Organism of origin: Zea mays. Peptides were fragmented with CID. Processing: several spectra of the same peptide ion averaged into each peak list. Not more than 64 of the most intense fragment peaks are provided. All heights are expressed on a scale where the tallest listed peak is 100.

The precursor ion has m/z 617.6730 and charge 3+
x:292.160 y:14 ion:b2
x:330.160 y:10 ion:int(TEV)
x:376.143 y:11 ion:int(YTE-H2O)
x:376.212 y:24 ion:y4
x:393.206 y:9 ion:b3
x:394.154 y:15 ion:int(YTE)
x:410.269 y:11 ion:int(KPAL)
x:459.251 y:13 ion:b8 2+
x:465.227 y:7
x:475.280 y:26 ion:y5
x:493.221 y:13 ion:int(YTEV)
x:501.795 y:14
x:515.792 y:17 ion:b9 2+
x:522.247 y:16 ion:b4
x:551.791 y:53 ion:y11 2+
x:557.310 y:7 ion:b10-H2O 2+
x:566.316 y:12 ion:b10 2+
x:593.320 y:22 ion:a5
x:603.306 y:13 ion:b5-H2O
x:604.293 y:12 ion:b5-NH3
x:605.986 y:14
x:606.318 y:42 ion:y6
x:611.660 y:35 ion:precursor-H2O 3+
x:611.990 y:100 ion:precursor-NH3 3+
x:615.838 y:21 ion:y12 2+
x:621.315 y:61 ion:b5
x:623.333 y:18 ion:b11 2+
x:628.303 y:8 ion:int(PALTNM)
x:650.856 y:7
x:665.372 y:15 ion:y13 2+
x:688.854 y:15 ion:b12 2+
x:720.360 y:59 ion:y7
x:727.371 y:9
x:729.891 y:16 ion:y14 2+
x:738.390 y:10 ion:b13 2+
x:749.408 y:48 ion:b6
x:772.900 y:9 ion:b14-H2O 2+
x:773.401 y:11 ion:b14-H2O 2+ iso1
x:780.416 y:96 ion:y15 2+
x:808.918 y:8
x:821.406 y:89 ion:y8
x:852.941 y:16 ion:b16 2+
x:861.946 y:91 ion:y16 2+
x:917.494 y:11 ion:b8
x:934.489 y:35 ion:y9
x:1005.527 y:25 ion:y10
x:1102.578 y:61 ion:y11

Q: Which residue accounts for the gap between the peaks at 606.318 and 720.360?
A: The gap amounts to 114.042; the matching residue is asparagine (N) at residue mass 114.043.

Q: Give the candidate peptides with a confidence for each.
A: KYTEVKPALTNMVSAAK
Confidence: near certain, 99%

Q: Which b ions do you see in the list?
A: b2, b3, b4, b5, b6, b8, b9, b10, b11, b12, b13 and b16.